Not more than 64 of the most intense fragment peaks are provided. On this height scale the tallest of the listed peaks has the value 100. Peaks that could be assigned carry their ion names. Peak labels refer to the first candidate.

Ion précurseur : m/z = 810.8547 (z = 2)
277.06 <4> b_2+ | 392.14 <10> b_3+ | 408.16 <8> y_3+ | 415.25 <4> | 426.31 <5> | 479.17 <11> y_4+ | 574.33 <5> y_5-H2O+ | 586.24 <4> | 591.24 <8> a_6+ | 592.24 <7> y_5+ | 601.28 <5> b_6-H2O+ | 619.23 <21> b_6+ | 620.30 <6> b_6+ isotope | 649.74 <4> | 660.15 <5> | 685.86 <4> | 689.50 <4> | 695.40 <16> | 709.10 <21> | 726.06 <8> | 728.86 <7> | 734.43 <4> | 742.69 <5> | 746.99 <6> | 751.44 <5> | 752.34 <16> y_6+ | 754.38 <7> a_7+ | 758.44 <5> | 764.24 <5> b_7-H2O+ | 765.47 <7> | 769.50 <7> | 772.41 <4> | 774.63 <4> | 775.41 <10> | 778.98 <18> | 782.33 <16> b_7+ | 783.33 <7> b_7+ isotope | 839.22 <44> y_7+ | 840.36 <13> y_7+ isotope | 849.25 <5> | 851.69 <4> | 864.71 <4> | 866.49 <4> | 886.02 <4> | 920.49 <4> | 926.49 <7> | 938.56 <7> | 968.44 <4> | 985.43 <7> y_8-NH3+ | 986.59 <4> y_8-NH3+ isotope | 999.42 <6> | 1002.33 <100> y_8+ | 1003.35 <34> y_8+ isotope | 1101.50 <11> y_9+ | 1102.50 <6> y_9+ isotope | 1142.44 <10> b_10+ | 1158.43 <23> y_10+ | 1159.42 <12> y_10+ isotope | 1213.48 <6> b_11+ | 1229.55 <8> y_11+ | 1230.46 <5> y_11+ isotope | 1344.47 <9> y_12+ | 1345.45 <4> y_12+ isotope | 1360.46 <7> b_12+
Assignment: FEDAGVYSC(+57.02)IAM(+15.99)NK, confident, 99%
Modifications: carbamidomethylation on C9 and oxidation on M12
Precursor error: -0.7 ppm
Intensity explained: 68%
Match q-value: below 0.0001
Source protein: Amphoterin-induced protein 2 (AMIGO2, Q86SJ2)
Residues: 355-368

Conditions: Material from Homo sapiens was analysed. Proteins were proteolysed with trypsin. Acquired on LTQ Orbitrap Velos. The fragment scans are low resolution (about ±0.5 m/z).